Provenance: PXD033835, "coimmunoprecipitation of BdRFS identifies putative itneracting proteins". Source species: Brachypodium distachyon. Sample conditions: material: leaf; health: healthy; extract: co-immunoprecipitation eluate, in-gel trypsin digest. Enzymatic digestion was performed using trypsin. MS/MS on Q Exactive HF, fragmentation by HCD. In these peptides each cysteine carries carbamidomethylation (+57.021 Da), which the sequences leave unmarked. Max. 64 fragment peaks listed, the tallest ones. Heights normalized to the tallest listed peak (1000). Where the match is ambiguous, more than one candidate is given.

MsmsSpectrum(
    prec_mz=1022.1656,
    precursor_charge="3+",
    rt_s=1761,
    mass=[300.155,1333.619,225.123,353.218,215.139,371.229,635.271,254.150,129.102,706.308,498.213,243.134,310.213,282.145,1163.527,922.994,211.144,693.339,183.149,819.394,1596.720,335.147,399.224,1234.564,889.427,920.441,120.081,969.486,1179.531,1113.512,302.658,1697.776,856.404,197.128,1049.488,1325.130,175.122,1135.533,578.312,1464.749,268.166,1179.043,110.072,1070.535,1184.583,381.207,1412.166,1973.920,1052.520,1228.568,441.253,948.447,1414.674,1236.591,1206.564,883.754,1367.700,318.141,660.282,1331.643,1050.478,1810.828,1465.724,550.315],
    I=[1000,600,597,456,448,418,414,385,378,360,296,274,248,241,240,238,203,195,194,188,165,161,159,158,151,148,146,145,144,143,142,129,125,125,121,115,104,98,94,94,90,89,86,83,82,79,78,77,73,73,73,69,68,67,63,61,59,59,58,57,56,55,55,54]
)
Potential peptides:
#1 ELGVPIVMHDYLTGGFTANT(fo)TLAHYCR, 0.80
#2 ELGVPIVMHDYLTGGFTANTT(fo)LAHYCR, 0.10
Neutral mass: 3063.475 Da
What each peak is under the best match:
110.072 immonium H
120.081 immonium F
175.122 y1
183.149 internal-PI-CO
197.128 internal-VP
211.144 internal-PI
215.139 a2
225.123 b2-H2O
243.134 b2
254.150 internal-GVP
282.145 b3-H2O
300.155 b3
310.213 internal-VPI
318.141 y4++
335.147 y2
371.229 a4
399.224 b4
441.253 internal-PIVM
498.213 y3
578.312 internal-PIVMH
635.271 y4
693.339 internal-PIVMHD
706.308 y5
819.394 y6
920.441 y7
1049.488 y8
1113.512 y19++
1163.527 y9
1228.568 y21++
1234.564 y10
1325.130 y23-NH3++
1333.619 y23++
1367.700 b12
1596.720 y14
1697.776 y15
1973.920 y17